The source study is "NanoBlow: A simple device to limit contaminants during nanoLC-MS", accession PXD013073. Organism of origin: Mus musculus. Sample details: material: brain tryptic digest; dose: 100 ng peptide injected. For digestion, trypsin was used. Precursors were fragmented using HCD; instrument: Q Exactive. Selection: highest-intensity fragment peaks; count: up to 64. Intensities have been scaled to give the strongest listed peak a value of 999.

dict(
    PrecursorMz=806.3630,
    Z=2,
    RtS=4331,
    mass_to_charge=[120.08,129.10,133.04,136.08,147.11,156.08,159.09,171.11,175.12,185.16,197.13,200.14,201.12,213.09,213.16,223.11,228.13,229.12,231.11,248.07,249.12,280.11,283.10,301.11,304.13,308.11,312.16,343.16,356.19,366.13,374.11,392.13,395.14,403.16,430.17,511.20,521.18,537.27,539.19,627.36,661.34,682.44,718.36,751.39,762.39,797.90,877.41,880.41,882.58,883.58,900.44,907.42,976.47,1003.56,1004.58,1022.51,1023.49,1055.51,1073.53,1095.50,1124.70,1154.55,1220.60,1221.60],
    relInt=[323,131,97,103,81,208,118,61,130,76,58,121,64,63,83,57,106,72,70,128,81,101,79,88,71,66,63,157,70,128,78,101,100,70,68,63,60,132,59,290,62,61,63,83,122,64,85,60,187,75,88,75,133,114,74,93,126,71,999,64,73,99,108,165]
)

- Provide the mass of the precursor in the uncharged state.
  Computed: 1610.711 Da. Method: (m/z − 1.00728) × 2.

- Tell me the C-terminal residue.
  Residue: histidine (H).

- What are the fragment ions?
  156.08 is y_1 +H, 356.19 is y_3 +SL, 762.39 is y_7, 877.41 is y_8 +D, 976.47 is y_9 +V, 1073.53 is y_10 +P, 537.27 is y_10^2, 1220.60 is y_11 +F, 392.13 is b_4, 539.19 is b_5 +F, 1055.51 is y_10-H2O, 374.11 is b_4-H2O, 521.18 is b_5-H2O, 511.20 is a_5, 312.16 is internal-PVD, 395.14 is internal-SC[+57.0215]F, 120.08 is immonium F, 133.04 is immonium C(cam)

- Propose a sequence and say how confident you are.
  GSSC[+57.0215]FPVDTTGFSLH (confidence 99%)

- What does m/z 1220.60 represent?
  That's y_11 at m/z 1220.60, in other words the last 11 residues (FPVDTTGFSLH), charge 1+.

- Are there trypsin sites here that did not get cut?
  None present.

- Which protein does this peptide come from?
  Beta-adducin (Add2, Q9QYB8), residues 198 to 212.